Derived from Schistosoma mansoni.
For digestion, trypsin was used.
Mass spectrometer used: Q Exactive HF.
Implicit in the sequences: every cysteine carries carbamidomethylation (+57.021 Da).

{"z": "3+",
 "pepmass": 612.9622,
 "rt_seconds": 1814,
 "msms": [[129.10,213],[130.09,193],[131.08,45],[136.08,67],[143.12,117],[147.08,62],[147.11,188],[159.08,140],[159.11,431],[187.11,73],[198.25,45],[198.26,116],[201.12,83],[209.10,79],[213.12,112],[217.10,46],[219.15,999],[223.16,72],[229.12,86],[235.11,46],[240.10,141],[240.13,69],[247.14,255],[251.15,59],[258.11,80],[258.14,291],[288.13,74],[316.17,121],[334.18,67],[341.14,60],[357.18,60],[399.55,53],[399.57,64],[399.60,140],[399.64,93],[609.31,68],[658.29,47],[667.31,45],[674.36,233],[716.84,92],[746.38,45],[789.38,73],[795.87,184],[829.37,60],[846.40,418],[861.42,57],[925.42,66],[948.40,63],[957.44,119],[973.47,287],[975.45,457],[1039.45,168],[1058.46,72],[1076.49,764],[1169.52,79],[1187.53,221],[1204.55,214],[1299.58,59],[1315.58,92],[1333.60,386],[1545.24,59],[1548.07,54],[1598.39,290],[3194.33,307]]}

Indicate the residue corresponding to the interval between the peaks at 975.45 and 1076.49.
Difference 101.04, in line with threonine (T) (residue mass 101.05).

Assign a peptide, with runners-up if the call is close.
- VFSAVEQTEGN[Deamidated]RGNAEK (95%)

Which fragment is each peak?
- y1-18, 129.10
- y1-17, 130.09
- internal-SA-28, 131.08
- y1, 147.11
- internal-SA, 159.08
- internal-VE-28, 201.12
- internal-FS-18, 217.10
- a2, 219.15
- internal-VE, 229.12
- internal-FS, 235.11
- internal-EQ-18, 240.10
- b2, 247.14
- internal-EQ, 258.11
- y2-18, 258.14
- b3-18, 316.17
- b3, 334.18
- internal-VEQ, 357.18
- y12-18^2, 658.29
- y12^2, 667.31
- y6, 674.36
- y13^2, 716.84
- y7, 789.38
- y15^2, 795.87
- y8-17, 829.37
- y8, 846.40
- y9-18, 957.44
- y9, 975.45
- y10, 1076.49
- y11-17, 1187.53
- y11, 1204.55
- y12-18, 1315.58
- y12, 1333.60

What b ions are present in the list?
b2 and b3.